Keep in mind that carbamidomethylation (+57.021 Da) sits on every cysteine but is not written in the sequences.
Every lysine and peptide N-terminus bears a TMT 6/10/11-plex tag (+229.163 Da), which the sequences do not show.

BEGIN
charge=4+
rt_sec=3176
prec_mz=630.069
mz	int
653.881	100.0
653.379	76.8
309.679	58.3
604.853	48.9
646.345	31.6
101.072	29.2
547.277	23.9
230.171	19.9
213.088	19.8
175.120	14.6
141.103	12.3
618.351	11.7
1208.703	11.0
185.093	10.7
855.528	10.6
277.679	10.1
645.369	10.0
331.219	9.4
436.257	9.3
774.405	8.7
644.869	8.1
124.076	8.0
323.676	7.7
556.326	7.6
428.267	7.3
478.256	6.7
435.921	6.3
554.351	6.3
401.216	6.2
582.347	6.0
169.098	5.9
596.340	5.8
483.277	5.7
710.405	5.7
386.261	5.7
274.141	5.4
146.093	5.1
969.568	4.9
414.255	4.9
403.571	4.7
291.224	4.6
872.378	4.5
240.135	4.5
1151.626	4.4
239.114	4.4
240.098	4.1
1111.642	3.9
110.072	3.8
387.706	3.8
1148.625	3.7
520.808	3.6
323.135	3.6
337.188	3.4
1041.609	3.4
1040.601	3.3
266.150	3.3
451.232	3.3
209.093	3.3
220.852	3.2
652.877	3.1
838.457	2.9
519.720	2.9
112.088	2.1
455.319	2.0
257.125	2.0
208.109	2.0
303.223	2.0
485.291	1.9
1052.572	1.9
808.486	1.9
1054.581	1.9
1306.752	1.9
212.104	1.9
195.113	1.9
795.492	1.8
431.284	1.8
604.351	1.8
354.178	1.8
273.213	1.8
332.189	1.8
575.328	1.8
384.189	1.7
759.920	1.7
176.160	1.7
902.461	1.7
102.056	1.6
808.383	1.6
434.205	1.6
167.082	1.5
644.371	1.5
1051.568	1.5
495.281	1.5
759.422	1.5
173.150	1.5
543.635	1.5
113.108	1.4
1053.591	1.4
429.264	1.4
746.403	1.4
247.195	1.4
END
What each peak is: 653.881 -> y10++ isotope, 653.379 -> y10++, 604.853 -> y9++, 646.345 -> b4-H3PO4+, 101.072 -> immonium Q, 547.277 -> b3-H3PO4+, 230.171 -> intact tag, 213.088 -> internal PD, 175.120 -> y1+, 141.103 -> internal PA-CO, 1208.703 -> y9+, 185.093 -> internal PD-CO, 855.528 -> y5+, 645.369 -> y10-NH3++ isotope, 331.219 -> b1+, 436.257 -> y10+++ isotope, 774.405 -> b5-H3PO4+, 644.869 -> y10-NH3++, 556.326 -> y8++, 428.267 -> y5++, 478.256 -> b2+, 435.921 -> y10+++, 401.216 -> y3+, 169.098 -> internal PA, 596.340 -> y9-NH3++, 969.568 -> y6+, 414.255 -> b2-CH4SO+, 403.571 -> y9+++, 872.378 -> b5+, 240.135 -> internal PAA, 1111.642 -> y8+, 520.808 -> y7++, 337.188 -> internal PPAA, 1041.609 -> y7+ isotope, 1040.601 -> y7+, 266.150 -> internal PPA, 451.232 -> internal PPAAN, 112.088 -> immonium R-NH3, 455.319 -> internal PK, 257.125 -> internal QQ, 303.223 -> a1+, 485.291 -> y6++, 808.486 -> internal PAANPK, 212.104 -> internal NP, 195.113 -> internal PP, 354.178 -> internal QQP, 384.189 -> y3-NH3+, 759.920 -> y12++ isotope, 902.461 -> b6-H3PO4+, 102.056 -> immonium E, 808.383 -> b5-CH4SO+, 644.371 -> y10-H2O++, 759.422 -> y12++
Possible sequences:
#1 TM(ox)S(ph)VQQPDPPAANPKPER | 0.99
Molecular formula: C99[13C]8H176N27[15N]2O36PS
Theoretical neutral mass: 2516.2500 Da
Intensity explained: 72%
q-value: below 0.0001
Taxon: Mus musculus
Order not shown by the fragments: S3-Q5, P7-D8, P14-K15, P16-E17

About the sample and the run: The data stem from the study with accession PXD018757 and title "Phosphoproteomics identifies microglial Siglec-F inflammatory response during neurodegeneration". The sample was taken from Mus musculus. Sample conditions: method: TMT labelled, phosphopeptide enrichment, LC-MS/MS. The peptides result from digestion with trypsin. Frag. method: HCD.